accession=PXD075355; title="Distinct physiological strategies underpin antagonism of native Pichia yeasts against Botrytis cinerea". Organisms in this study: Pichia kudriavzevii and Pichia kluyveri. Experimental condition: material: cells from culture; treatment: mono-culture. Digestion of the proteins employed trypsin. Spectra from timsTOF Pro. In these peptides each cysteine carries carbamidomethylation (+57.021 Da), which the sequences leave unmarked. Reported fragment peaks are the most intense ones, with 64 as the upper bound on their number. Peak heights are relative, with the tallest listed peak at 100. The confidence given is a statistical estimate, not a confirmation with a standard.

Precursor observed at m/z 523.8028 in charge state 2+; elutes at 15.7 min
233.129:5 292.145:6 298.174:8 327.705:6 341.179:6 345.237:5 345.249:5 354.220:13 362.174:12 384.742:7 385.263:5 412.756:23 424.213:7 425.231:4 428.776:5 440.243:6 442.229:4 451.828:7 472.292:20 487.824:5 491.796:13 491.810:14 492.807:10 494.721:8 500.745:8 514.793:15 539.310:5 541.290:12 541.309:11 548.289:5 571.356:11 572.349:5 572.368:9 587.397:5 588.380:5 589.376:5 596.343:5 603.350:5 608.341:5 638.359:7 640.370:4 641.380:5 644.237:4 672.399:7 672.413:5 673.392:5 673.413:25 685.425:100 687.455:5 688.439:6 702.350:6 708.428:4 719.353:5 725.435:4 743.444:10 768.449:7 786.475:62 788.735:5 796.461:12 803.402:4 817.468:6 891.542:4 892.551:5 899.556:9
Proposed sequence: M(+15.99)ITPSGVVVK [0.98]
Elemental formula: C46H83N11O14S | Theoretical neutral mass: 1045.5842 Da | Share of listed intensity explained: 36% | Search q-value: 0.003 | Precursor neutral mass: 1045.591 Da | Specificity: one end was not made by the enzyme | Residues the ladder does not order: S5-V7, V8-K10
Fragment annotation:
233.129 5 a2
292.145 6 none
298.174 8 b3-CH4SO
327.705 6 none
341.179 6 none
345.237 5 none
345.249 5 y3
354.220 13 none
362.174 12 b3
384.742 7 none
385.263 5 none
412.756 23 none
424.213 7 none
425.231 4 none
428.776 5 none
440.243 6 none
442.229 4 none
451.828 7 none
472.292 20 none
487.824 5 none
491.796 13 none
491.810 14 none
492.807 10 none
494.721 8 none
500.745 8 none
514.793 15 prec-H2O²⁺
539.310 5 none
541.290 12 none
541.309 11 none
548.289 5 none
571.356 11 none
572.349 5 none
572.368 9 none
587.397 5 none
588.380 5 y6
589.376 5 none
596.343 5 none
603.350 5 none
608.341 5 none
638.359 7 none
640.370 4 none
641.380 5 none
644.237 4 none
672.399 7 none
672.413 5 none
673.392 5 none
673.413 25 none
685.425 100 y7
687.455 5 none
688.439 6 none
702.350 6 b7
708.428 4 none
719.353 5 none
725.435 4 none
743.444 10 none
768.449 7 none
786.475 62 y8
788.735 5 none
796.461 12 none
803.402 4 none
817.468 6 none
891.542 4 none
892.551 5 none
899.556 9 y9